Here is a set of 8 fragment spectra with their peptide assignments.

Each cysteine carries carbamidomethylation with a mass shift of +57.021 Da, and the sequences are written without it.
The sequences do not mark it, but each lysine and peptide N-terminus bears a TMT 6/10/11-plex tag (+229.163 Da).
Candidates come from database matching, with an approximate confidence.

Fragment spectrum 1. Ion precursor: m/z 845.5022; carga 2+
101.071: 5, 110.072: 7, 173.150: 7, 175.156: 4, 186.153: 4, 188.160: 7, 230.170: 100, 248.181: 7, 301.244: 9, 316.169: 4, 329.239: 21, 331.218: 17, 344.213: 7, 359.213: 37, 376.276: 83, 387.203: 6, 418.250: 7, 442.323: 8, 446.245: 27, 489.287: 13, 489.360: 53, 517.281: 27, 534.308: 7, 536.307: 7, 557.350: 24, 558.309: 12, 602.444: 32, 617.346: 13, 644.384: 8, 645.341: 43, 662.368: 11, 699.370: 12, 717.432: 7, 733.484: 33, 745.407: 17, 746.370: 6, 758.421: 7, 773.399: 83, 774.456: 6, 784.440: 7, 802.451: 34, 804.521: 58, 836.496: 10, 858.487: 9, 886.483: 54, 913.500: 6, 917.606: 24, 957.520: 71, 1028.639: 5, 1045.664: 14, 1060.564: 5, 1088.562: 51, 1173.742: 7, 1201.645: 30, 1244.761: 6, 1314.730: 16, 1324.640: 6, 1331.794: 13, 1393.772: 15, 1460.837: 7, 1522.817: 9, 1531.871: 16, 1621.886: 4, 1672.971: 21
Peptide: ESAQQIAMIIK
Conf.: 99%
Could also be: none close
Calculated mass: 1688.9901 Da
Intensity explained: 75%
Ion assignments:
y1 +K 376.276
y2 +I 489.360
y3 +I 602.444
y4 +M 733.484
y5 +A 804.521
y6 +I 917.606
y7 +Q 1045.664
y9 +AQ 1244.761
y10 +S 1331.794
b1 +E 359.213
b2 +S 446.245
b3 +A 517.281
b4 +Q 645.341
b5 +Q 773.399
b6 +I 886.483
b7 +A 957.520
b8 +M 1088.562
b9 +I 1201.645
b10 +I 1314.730
y7-NH3 1028.639
a1 331.218
a2 418.250
a3 489.287
a4 617.346
a5 745.407
a6 858.487
a8 1060.564
prec-H2O^2+ 836.496
int. IAM 316.169
imm(Q) 101.071
tag ion 230.170

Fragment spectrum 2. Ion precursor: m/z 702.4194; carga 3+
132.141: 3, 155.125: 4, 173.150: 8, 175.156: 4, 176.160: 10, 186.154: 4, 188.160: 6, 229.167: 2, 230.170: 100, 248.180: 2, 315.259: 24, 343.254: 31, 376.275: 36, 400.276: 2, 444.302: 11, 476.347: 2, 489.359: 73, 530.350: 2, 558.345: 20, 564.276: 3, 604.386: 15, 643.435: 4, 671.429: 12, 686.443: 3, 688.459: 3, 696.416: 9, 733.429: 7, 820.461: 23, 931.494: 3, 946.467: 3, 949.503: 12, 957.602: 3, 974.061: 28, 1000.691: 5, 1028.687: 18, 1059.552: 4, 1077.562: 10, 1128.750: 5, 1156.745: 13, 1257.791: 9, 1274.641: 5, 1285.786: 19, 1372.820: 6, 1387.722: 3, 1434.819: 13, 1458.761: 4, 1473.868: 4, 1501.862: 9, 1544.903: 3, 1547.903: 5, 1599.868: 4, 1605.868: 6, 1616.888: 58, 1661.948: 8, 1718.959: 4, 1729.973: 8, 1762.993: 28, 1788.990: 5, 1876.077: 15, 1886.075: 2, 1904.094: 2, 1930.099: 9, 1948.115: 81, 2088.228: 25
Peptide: ITNIKQESEDIK
Conf.: 99%
Could also be: none close
Calculated mass: 2104.2348 Da
Intensity explained: 71%
Ion assignments:
y1 +K 376.275
y2 +I 489.359
y3 +D 604.386
y4 +E 733.429
y5 +S 820.461
y6 +E 949.503
y7 +Q 1077.562
y8 +K 1434.819
y9 +I 1547.903
y10 +N 1661.948
y11 +T 1762.993
b1 +I 343.254
b2 +T 444.302
b3 +N 558.345
b4 +I 671.429
b5 +K 1028.687
b6 +Q 1156.745
b7 +E 1285.786
b8 +S 1372.820
b9 +E 1501.862
b10 +D 1616.888
b11 +I 1729.973
y6-H2O 931.494
y7-H2O 1059.552
b10-NH3 1599.868
a1 315.259
a3 530.350
a4 643.435
a5 1000.691
a6 1128.750
a7 1257.791
a9 1473.868
prec-H2O^3+ 696.416
int. TNIK 686.443
tag ion 230.170

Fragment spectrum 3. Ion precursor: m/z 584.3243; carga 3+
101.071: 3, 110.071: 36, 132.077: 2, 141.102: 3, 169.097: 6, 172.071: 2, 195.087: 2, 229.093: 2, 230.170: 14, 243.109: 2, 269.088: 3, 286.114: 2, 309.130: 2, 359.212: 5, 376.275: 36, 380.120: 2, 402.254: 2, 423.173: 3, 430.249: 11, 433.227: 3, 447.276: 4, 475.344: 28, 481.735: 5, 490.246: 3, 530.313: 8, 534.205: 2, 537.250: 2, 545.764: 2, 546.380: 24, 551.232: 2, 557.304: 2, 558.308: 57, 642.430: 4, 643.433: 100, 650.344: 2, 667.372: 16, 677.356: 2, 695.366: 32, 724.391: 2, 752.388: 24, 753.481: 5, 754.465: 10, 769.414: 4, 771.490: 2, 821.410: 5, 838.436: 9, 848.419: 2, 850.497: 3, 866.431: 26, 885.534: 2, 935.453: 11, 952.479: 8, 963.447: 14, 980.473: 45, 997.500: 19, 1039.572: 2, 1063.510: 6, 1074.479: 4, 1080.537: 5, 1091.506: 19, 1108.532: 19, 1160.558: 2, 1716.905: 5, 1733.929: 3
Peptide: EAQHGNNQPAVK
Conf.: 99%
Could also be: none close
Calculated mass: 1749.9528 Da
Intensity explained: 86%
Ion assignments:
y1 +K 376.275
y2 +V 475.344
y3 +A 546.380
y4 +P 643.433
y5 +Q 771.490
y6 +N 885.534
b1 +E 359.212
b2 +A 430.249
b3 +Q 558.308
b4 +H 695.366
b5 +G 752.388
b6 +N 866.431
b7 +N 980.473
b8 +Q 1108.532
y5-NH3 754.465
y8-NH3 1039.572
b4-H2O 677.356
b6-H2O 848.419
b7-NH3 963.447
b7-H2O^2+ 481.735
b8-NH3 1091.506
b8-H2O^2+ 545.764
a2 402.254
a3 530.313
a4 667.372
a5 724.391
a6 838.436
a7 952.479
a8 1080.537
int. PA-CO 141.102
int. PA 169.097
int. GN 172.071
int. HG 195.087
int. NN 229.093
int. NQ 243.109
int. GNN 286.114
int. HGN 309.130
int. HGNN 423.173
imm(Q) 101.071
imm(H) 110.071
tag ion 230.170

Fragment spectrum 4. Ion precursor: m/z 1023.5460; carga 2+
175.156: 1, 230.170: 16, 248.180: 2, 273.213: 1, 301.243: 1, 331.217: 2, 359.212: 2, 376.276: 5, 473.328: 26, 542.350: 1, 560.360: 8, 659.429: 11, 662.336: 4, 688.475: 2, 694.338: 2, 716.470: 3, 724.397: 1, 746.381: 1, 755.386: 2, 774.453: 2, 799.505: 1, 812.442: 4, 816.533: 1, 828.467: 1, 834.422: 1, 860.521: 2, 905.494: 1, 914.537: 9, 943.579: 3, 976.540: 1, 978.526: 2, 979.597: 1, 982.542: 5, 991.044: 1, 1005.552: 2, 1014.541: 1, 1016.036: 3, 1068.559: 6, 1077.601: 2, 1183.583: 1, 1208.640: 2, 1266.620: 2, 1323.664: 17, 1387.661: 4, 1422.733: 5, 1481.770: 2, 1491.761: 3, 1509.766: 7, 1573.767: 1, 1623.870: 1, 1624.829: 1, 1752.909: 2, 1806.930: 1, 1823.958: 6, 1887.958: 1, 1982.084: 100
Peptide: EKM[Oxidation]DYMDVSPK
Conf.: 99%
Could also be: none close
Calculated mass: 2045.0782 Da
Intensity explained: 48%
Ion assignments:
y1 +K 376.276
y2 +P 473.328
y3 +S 560.360
y4 +V 659.429
y5 +D 774.453
y6 +M 905.494
y7 +Y 1068.559
y8 +D 1183.583
b1 +E 359.212
b2 +K 716.470
b4 +M[Oxidation]D 978.526
b7 +YMD 1387.661
b7^2+ 694.338
b9 +VS 1573.767
y3-H2O 542.350
y9-CH4SO 1266.620
y10-CH4SO 1623.870
b3-CH4SO 799.505
b4-CH4SO 914.537
b5-CH4SO 1077.601
b6-CH4SO 1208.640
b7-CH4SO 1323.664
b8-CH4SO 1422.733
b9-CH4SO 1509.766
a1 331.217
a2 688.475
prec-H2O^2+ 1014.541
tag ion 230.170

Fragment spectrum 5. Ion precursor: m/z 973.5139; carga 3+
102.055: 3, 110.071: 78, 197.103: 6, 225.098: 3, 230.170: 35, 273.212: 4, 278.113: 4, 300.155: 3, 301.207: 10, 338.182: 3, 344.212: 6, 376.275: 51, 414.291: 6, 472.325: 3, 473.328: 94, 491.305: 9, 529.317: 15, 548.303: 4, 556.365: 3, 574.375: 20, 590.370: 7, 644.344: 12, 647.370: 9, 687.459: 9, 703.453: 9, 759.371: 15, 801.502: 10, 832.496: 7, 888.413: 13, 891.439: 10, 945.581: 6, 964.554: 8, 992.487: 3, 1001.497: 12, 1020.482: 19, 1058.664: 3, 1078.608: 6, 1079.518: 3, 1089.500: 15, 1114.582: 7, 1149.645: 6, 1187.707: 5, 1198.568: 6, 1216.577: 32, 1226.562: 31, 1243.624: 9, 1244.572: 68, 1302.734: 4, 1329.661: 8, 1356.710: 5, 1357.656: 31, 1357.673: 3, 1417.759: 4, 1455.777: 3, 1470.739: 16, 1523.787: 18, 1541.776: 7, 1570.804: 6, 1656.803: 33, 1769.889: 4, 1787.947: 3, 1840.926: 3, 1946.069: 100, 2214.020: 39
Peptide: NFGVDEESHIIADLANYNLTPK
Conf.: 99%
Could also be: none close
Calculated mass: 2917.5227 Da
Intensity explained: 64%
Ion assignments:
y1 +K 376.275
y2 +P 473.328
y3 +T 574.375
y4 +L 687.459
y5 +N 801.502
y7 +NY 1078.608
y8 +A 1149.645
b1 +N 344.212
b3 +FG 548.303
b4 +V 647.370
b6 +DE 891.439
b7 +E 1020.482
b9 +SH 1244.572
b10 +I 1357.656
b11 +I 1470.739
b12 +A 1541.776
b13 +D 1656.803
b14 +L 1769.889
b15 +A 1840.926
y3-H2O 556.365
b8-H2O 1089.500
b9-H2O 1226.562
a7 992.487
a9 1216.577
a10 1329.661
int. SH-CO 197.103
int. SH 225.098
int. NY 278.113
int. IAD 300.155
int. SHI 338.182
imm(E) 102.055
imm(H) 110.071
tag ion 230.170

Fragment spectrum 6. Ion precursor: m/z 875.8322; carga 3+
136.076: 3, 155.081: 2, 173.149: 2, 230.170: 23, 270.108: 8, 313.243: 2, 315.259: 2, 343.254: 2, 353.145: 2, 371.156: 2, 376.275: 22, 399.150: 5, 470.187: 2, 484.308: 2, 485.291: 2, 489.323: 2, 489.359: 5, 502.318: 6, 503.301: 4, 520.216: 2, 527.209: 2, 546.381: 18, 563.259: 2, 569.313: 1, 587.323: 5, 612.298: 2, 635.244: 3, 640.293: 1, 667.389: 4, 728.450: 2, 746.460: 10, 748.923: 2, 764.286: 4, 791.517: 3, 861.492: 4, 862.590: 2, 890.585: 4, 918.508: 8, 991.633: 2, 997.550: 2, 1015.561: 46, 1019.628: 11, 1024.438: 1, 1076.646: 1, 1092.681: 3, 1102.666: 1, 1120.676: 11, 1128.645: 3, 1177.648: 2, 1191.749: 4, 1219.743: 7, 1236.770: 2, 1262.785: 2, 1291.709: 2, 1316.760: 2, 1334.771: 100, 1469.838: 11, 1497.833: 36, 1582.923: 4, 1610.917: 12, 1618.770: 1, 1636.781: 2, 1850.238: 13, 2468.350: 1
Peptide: GFKVETVDYLPGDEAGIK
Conf.: 99%
Could also be: none close
Calculated mass: 2624.4670 Da
Intensity explained: 83%
Ion assignments:
y1 +K 376.275
y2 +I 489.359
y3 +G 546.381
y5 +EA 746.460
y6 +D 861.492
y7 +G 918.508
y8 +P 1015.561
y9 +L 1128.645
y10 +Y 1291.709
b3 +GFK 791.517
b4 +V 890.585
b5 +E 1019.628
b6 +T 1120.676
b7 +V 1219.743
b8 +D 1334.771
b9 +Y 1497.833
b10 +L 1610.917
y5-H2O 728.450
y8-H2O 997.550
b6-H2O 1102.666
b8-H2O 1316.760
a4 862.590
a5 991.633
a6 1092.681
a7 1191.749
a9 1469.838
a10 1582.923
int. PG 155.081
int. PGD 270.108
int. PGDE 399.150
int. PGDEA 470.187
int. PGDEAG 527.209
imm(Y) 136.076
tag ion 230.170

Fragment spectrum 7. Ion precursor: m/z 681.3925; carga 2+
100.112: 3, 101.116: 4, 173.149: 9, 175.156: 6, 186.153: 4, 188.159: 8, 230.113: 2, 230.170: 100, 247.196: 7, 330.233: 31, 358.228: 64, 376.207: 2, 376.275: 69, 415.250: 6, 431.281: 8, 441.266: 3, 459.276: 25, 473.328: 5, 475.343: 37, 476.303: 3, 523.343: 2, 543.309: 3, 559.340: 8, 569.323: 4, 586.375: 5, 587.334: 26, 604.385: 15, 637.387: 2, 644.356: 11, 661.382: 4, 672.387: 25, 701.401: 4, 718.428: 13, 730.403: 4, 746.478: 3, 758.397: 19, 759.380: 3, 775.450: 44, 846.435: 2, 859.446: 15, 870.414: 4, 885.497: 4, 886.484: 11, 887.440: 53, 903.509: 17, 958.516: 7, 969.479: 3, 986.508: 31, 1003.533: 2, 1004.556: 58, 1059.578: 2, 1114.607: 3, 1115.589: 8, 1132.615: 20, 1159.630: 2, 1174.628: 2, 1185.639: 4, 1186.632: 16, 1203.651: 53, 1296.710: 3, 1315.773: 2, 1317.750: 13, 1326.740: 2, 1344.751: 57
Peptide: QTQGNEVK
Conf.: 99%
Could also be: none close
Calculated mass: 1360.7716 Da
Intensity explained: 73%
Ion assignments:
y1 +K 376.275
y2 +V 475.343
y3 +E 604.385
y4 +N 718.428
y5 +G 775.450
y6 +Q 903.509
y7 +T 1004.556
b1 +Q 358.228
b2 +T 459.276
b3 +Q 587.334
b4 +G 644.356
b5 +N 758.397
b6 +E 887.440
b7 +V 986.508
y3-H2O 586.375
y4-NH3 701.401
y6-H2O 885.497
y6-NH3 886.484
b2-H2O 441.266
b3-H2O 569.323
b6-NH3 870.414
b7-NH3 969.479
a1 330.233
a2 431.281
a3 559.340
a5 730.403
a6 859.446
a7 958.516
prec-H2O^2+ 672.387
int. TQ 230.113
tag ion 230.170

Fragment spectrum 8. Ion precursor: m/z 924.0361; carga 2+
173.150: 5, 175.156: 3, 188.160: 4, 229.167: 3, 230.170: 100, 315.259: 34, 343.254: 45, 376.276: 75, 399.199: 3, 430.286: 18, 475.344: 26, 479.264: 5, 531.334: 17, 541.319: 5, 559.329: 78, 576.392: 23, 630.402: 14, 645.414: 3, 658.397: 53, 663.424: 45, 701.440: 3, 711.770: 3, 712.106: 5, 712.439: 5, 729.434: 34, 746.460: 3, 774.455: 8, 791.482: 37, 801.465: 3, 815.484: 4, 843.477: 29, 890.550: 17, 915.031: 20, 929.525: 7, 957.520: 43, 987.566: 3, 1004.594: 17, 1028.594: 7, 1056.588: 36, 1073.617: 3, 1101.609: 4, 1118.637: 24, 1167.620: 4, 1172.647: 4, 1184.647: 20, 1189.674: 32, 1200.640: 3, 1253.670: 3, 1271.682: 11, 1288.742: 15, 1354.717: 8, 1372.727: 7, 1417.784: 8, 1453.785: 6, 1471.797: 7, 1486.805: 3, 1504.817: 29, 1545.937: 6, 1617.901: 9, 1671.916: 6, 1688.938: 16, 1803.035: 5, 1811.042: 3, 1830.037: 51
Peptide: ISEVANNVQSTVK
Conf.: 99%
Could also be: none close
Calculated mass: 1846.0566 Da
Intensity explained: 88%
Ion assignments:
y1 +K 376.276
y2 +V 475.344
y3 +T 576.392
y4 +S 663.424
y5 +Q 791.482
y6 +V 890.550
y7 +N 1004.594
y8 +N 1118.637
y9 +A 1189.674
y10 +V 1288.742
y11 +E 1417.784
y12 +S 1504.817
b1 +I 343.254
b2 +S 430.286
b3 +E 559.329
b4 +V 658.397
b5 +A 729.434
b6 +N 843.477
b7 +N 957.520
b8 +V 1056.588
b9 +Q 1184.647
b10 +S 1271.682
b11 +T 1372.727
b12 +V 1471.797
y4-H2O 645.414
y5-NH3 774.455
y7-NH3 987.566
y8-NH3 1101.609
y9-NH3 1172.647
y12-H2O 1486.805
b3-H2O 541.319
b9-NH3 1167.620
b10-H2O 1253.670
b11-H2O 1354.717
b12-H2O 1453.785
a1 315.259
a3 531.334
a4 630.402
a5 701.440
a6 815.484
a7 929.525
a8 1028.594
prec-H2O^2+ 915.031
int. VANN 399.199
tag ion 230.170

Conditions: Species sampled: Staphylococcus aureus. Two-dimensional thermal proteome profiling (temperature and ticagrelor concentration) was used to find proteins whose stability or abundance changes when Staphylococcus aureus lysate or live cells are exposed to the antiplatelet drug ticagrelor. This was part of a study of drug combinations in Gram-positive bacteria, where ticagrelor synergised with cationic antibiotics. Digestion was done with trypsin. The experiment used Q Exactive as its mass spectrometer.